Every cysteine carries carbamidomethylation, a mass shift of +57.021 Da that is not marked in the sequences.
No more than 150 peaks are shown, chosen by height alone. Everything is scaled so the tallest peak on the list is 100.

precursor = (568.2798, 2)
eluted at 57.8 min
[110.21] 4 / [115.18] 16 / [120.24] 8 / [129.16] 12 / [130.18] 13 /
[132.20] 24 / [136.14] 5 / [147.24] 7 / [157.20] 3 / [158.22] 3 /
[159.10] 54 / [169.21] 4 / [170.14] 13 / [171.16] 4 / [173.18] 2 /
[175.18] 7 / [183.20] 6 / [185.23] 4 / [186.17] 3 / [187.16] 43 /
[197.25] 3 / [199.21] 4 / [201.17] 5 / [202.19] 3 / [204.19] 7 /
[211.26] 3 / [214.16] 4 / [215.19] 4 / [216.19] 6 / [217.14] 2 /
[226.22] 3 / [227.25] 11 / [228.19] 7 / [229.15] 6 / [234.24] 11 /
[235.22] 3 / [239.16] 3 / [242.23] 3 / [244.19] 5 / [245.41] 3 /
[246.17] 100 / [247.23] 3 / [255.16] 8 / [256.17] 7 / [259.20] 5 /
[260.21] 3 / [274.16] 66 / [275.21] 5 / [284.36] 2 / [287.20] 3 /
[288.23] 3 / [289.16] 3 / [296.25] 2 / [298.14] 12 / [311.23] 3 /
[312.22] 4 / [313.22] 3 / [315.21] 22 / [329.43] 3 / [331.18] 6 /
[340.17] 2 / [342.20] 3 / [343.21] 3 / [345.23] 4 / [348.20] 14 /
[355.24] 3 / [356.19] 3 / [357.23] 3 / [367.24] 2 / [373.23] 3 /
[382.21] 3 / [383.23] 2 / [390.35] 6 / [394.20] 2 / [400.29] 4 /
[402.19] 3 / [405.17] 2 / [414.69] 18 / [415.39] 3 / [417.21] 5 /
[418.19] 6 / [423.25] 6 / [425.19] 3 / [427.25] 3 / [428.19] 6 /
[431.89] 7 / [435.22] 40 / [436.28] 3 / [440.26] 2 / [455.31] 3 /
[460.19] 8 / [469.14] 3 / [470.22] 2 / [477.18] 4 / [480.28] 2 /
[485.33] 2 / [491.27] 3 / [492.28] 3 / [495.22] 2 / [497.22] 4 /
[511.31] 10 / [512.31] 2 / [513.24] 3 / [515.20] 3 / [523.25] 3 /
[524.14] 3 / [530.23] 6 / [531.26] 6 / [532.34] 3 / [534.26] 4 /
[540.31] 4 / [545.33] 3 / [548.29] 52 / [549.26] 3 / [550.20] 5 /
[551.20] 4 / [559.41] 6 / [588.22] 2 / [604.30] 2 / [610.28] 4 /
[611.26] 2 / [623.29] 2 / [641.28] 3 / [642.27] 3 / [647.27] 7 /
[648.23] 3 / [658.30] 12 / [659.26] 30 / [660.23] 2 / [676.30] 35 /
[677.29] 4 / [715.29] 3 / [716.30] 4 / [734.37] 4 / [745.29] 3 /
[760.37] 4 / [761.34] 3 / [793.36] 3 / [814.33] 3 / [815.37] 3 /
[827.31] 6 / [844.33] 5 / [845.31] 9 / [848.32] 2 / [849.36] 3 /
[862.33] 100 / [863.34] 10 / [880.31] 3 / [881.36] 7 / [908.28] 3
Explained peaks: y1-H2O+ 129.16; y1-NH3+ 130.18; imm. W 159.10; y2+ 234.24; a2+ 246.17; b2+ 274.16; y3+ 348.20; y4-H2O+ 417.21; y4+ 435.22; y4+ M+1 436.28; b3+ 460.19; y5+ 548.29; y5+ M+1 549.26; b4+ 588.22; y6-H2O+ 658.30; y6-NH3+ 659.26; y6-NH3+ M+1 660.23; y6+ 676.30; y6+ M+1 677.29; y7+ 862.33; y7+ M+1 863.34
Candidate: SWWQLSNSK [very high]
Mass error: -0.7 ppm
Bonds covered: 6 of 8
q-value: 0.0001
Precursor neutral mass: 1134.545 Da
Order taken from the database: S1-W2, S8-K9

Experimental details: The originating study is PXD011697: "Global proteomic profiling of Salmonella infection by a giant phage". Sample source (organism): Salmonella phage SPN3US. Digestion: trypsin. The spectra were recorded on Orbitrap Fusion Lumos. MS2 resolution: low (0.5 m/z tolerance).